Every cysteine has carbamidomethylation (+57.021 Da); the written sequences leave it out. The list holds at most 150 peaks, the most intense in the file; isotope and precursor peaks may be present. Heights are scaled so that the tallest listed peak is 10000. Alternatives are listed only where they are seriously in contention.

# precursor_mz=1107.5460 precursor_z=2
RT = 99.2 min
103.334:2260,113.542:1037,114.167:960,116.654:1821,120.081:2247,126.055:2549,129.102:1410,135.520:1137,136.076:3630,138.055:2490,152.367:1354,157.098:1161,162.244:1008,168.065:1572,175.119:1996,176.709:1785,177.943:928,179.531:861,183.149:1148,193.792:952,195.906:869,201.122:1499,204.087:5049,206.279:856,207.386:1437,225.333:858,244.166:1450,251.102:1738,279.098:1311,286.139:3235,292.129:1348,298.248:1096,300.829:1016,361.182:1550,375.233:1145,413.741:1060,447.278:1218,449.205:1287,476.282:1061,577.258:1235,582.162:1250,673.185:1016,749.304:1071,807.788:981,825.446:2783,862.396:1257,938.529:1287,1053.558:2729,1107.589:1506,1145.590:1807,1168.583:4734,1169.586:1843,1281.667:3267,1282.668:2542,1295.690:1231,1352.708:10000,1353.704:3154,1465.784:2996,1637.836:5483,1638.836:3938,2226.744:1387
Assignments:
120.081  Imm-F
136.076  Imm-Y
175.119  y1
201.122  TV internal
251.102  DY-CO internal
279.098  DY internal
286.139  b3
292.129  YQ internal
375.233  y3
449.205  b4
476.282  y4
577.258  b5
749.304  b7
825.446  y7
862.396  b8
938.529  y8
1053.558  y9
1168.583  y10
1169.586  y10 M+1
1281.667  y11
1282.668  y11 M+1
1352.708  y12
1353.704  y12 M+1
1465.784  y13
1637.836  y15
1638.836  y15 M+1
Peptide candidates:
  GIDYQGDIAIDDITFTTTVR | 99%
PTMs: none | Molecular formula: C97H152N24O35 | Calculated mass: 2213.0852 Da | Error: -3.5 ppm | Explained intensity: 58% | Backbone bonds with an ion: 13 of 19 | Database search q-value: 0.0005 | Protein: MAM and LDL-receptor class A domain-containing protein 1 (MALRD1, A0A2B4S394) | Residues: 3047-3066 | Protein's organism: Stylophora pistillata | Neutral mass: 2213.077 Da | Stretches of unproven order: G1-D3, G6-D7, T14-T16, T18-V19

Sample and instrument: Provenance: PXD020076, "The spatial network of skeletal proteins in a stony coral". The sample material stems from Stylophora pistillata. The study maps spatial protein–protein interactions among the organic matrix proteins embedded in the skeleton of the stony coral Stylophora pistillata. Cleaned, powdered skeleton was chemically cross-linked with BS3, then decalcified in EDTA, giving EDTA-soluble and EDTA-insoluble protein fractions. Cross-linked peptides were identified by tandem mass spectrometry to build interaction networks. Sample details: material: skeleton (cleaned skeletal powder); treatment: BS3 cross-linking; extract: EDTA-soluble skeletal organic matrix. Proteolysis was carried out with trypsin. Instrument: Q Exactive HF.